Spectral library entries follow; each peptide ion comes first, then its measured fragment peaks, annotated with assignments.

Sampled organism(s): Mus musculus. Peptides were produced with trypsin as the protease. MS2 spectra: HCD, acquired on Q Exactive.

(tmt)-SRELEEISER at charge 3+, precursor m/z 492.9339
102.06: 33 (immonium E)
110.07: 8
112.09: 17 (immonium R-NH3)
115.09: 11
116.07: 16
158.09: 26 (y1-NH3)
158.12: 11
175.12: 100 (y1)
188.13: 9
189.09: 5 (int(SE-CO))
197.13: 5
202.11: 4
216.14: 5
217.08: 9 (int(SE))
230.17: 13 (intact tag)
237.16: 13 (b2(2+))
243.13: 4 (int(EL))
269.12: 5
287.68: 18
289.21: 5 (a1)
301.68: 12 (b3(2+))
304.16: 6 (y2)
317.20: 5 (b1)
322.19: 11
358.22: 4 (b4(2+))
359.24: 7
374.17: 8 (y3-NH3)
375.25: 5
376.27: 5
391.19: 23 (y3)
408.74: 10
422.74: 22 (b5(2+))
431.28: 4
456.28: 11 (b2-NH3)
473.26: 27
487.26: 47 (b6(2+))
498.29: 7
504.28: 19 (y4)
529.80: 6
543.80: 6 (b7(2+))
544.30: 6 (b7(2+) iso1)
557.32: 11
573.32: 6
578.31: 7 (b8-H2O(2+))
585.32: 38 (b3-NH3)
587.32: 12 (b8(2+))
599.33: 5
615.31: 7 (y5-H2O)
627.33: 25
633.32: 21 (y5)
651.84: 9 (b9(2+))
659.83: 4
660.33: 11
698.36: 13
698.41: 7 (b4-NH3)
744.35: 5 (y6-H2O)
762.36: 11 (y6)
783.45: 4
811.45: 4
827.45: 7 (b5-NH3)
828.45: 4
875.44: 5 (y7)
956.49: 5 (b6-NH3)
973.51: 5 (b6)
Conf.: very strong, 99%

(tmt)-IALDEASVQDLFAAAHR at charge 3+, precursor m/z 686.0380
101.07: 13 (immonium Q)
102.06: 21 (immonium E)
110.07: 30 (immonium H)
120.08: 46 (immonium F)
141.07: 6
158.09: 11 (y1-NH3)
159.11: 19 (int(SV-CO))
175.12: 67 (y1)
181.06: 7
183.08: 13
187.11: 8 (int(SV))
188.16: 5
191.12: 6
199.07: 5
201.12: 6 (int(LD-CO))
202.11: 10
209.10: 9 (int(AH))
226.08: 9
227.07: 13 (int(DE-H2O))
228.13: 8 (int(VQ))
229.12: 5 (int(LD))
230.17: 47 (intact tag)
233.16: 5
244.09: 29 (int(QD))
245.08: 22 (int(DE))
252.10: 11
252.14: 15
270.11: 6
284.19: 6
295.15: 11 (y2-NH3)
312.18: 11 (y2)
315.26: 13 (a1)
343.16: 10 (int(VQD))
343.25: 32 (b1)
357.18: 7 (int(QDL))
359.03: 5
376.28: 18
383.21: 17 (y3)
386.22: 7
414.29: 36 (b2)
454.25: 31 (y4)
456.26: 11
465.26: 7
487.31: 6
498.25: 5
508.26: 5 (y5-NH3)
525.29: 49 (y5)
527.38: 40 (b3)
606.33: 6
622.00: 9
642.40: 100 (b4)
672.36: 56 (y6)
743.45: 8 (a5)
771.44: 68 (b5)
785.44: 29 (y7)
842.48: 30 (b6)
900.47: 26 (y8)
901.46: 15
911.50: 67 (b7-H2O)
929.51: 30 (b7)
1010.57: 7 (b8-H2O)
1011.50: 6 (y9-NH3)
1028.52: 13
1029.53: 7
Conf.: very strong, 99%

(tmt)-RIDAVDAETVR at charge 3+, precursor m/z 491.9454
102.06: 4 (immonium E)
112.09: 7 (immonium R-NH3)
115.09: 4
116.07: 5
142.10: 3
157.11: 2 (y1-H2O)
158.09: 12 (y1-NH3)
158.12: 2
159.08: 4 (int(DA-CO))
172.63: 3
173.13: 6 (int(TV-CO))
175.12: 38 (y1)
187.07: 5 (int(DA))
193.64: 18 (b1(2+))
201.09: 3 (int(AE))
201.12: 4 (int(TV))
202.64: 2
206.66: 8
213.09: 2
227.67: 2
230.17: 4 (intact tag)
236.18: 6
249.69: 5
257.16: 4 (y2-NH3)
258.69: 5
259.19: 2
271.70: 28
274.19: 3 (y2)
278.17: 4
284.12: 3 (int(AET-H2O))
302.14: 2 (int(AET))
307.19: 3
307.69: 100 (b3(2+))
331.21: 2
343.21: 7 (b4(2+))
344.25: 3
358.21: 3 (y3-NH3)
369.24: 5
375.23: 14 (y3)
378.75: 7
386.27: 4 (b1)
392.75: 3 (b5(2+))
399.15: 2
401.26: 2
450.26: 43 (b6(2+))
457.26: 2
459.27: 2
482.33: 5 (b2-NH3)
485.78: 12 (b7(2+))
504.28: 6 (y4)
536.30: 4
550.30: 11 (b8(2+))
575.31: 28 (y5)
591.82: 6 (b9-H2O(2+))
597.36: 24 (b3-NH3)
600.82: 4 (b9(2+))
614.38: 4 (b3)
658.85: 2
668.39: 13 (b4-NH3)
690.34: 14 (y6)
789.41: 2 (y7)
860.45: 9 (y8)
882.49: 2 (b6-NH3)
899.51: 5 (b6)
Conf.: very strong, 99%